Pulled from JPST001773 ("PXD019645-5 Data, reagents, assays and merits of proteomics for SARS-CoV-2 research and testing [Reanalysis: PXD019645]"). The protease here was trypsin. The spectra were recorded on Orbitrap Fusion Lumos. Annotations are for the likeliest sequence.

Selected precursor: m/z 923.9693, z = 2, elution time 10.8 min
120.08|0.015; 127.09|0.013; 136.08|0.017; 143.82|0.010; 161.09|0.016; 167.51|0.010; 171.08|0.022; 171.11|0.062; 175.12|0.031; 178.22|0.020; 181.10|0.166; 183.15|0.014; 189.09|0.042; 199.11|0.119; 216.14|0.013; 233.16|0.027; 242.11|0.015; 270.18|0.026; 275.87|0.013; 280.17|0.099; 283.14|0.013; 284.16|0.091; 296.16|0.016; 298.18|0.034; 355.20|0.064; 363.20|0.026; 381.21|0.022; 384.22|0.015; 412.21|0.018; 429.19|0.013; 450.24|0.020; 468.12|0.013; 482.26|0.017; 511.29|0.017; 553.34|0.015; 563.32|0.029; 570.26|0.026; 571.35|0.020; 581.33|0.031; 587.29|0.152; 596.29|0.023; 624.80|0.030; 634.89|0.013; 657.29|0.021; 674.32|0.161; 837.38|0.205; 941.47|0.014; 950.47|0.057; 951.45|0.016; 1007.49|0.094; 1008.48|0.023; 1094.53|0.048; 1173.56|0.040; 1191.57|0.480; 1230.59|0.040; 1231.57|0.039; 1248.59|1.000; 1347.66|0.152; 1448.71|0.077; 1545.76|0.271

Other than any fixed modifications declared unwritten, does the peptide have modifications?
No.

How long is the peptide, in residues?
The peptide has 18 residues.

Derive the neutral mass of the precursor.
It comes to 1845.924 Da, via (m/z − 1.00728) × 2.

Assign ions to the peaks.
immonium Y at 136.08 | a2 at 161.09 | b2-H2O at 171.08 | internal GL at 171.11 | y1 at 175.12 | internal PT-H2O at 181.10 | b2 at 189.09 | internal PT at 199.11 | internal GPS at 242.11 | internal SLP-H2O at 280.17 | b3-H2O at 284.16 | internal SLP at 298.18 | internal PTVG at 355.20 | b4-H2O at 381.21 | b5-H2O at 482.26 | y5-NH3 at 570.26 | b6-H2O at 581.33 | y5 at 587.29 | y11(2+) at 596.29 | y12(2+) at 624.80 | y6-NH3 at 657.29 | y6 at 674.32 | y7 at 837.38 | y8 at 950.47 | y9 at 1007.49 | y10 at 1094.53 | y11-H2O at 1173.56 | y11 at 1191.57 | y12-H2O at 1230.59 | y12-NH3 at 1231.57 | y12 at 1248.59 | y13 at 1347.66 | y14 at 1448.71 | y15 at 1545.76

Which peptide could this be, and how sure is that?
TSLPTVGPSGLYSPSNNR (near certain, 99%)

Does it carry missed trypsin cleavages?
Zero.